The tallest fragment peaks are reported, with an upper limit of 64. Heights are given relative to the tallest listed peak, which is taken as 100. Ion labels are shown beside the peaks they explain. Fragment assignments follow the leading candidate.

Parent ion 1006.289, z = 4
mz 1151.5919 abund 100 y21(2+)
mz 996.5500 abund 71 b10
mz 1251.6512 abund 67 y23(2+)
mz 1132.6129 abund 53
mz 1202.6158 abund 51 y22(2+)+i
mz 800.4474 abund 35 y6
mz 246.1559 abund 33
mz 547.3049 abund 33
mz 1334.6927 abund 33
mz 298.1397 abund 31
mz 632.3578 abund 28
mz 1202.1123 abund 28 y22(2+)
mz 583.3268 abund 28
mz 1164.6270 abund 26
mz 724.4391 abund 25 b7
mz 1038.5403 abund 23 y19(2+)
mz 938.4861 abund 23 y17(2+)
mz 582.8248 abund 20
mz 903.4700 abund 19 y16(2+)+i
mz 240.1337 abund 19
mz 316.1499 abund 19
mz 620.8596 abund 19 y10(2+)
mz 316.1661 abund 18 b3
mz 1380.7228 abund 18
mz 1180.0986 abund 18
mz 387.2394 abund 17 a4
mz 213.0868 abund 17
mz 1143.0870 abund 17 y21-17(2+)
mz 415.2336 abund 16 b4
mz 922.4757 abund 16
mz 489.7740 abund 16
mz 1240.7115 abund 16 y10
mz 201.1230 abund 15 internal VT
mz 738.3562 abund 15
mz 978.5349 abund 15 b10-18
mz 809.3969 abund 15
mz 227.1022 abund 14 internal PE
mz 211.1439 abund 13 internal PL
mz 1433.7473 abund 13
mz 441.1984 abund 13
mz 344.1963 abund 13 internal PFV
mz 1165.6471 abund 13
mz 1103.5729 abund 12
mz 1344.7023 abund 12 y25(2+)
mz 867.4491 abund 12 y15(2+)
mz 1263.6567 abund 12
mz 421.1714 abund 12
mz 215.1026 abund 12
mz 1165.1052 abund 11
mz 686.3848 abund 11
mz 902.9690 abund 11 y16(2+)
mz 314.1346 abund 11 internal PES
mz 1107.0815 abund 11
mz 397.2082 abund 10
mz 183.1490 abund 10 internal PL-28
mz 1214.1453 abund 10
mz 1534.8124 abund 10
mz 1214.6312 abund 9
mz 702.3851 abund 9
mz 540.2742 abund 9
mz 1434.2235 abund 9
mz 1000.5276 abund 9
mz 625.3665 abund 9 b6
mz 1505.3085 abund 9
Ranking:
* APFVPLVASNPAVASVVTPESLAAGSAYDLVLDLQNNRR 90%
Chemical formula: C179H289N49O56
Bond coverage: 15 of 38
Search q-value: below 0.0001
Protein: Heptosyltransferase (CT2137, Q8KAL9)
Position in protein: 52-90
Precursor neutral mass: 4021.127 Da
Order not fixed by the main ion series: A1-F3, P5-L6, A8-N10, P11-A14, S15-V16, P19-E20, S21-L22, G25-D29, L30-D33, L34-R39
Likely also present: VDTVYEQMVFAEATVAMPLIAGYAYHK (3+, m/z 1006.49): b2 215.1026, b3 316.1499, y6 738.3562, y7 809.3969, y8 922.4757, y10 1132.6129, y11 1263.6567, y12 1334.6927, y14 1534.8124

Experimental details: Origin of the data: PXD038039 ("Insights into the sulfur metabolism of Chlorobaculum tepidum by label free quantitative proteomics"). The sample was obtained from Chlorobaculum tepidum TLS. Conditions of this sample: material: whole cell lysate; time: 20 hours post incubation. Enzymatic digestion was performed using trypsin. Fragmentation = HCD.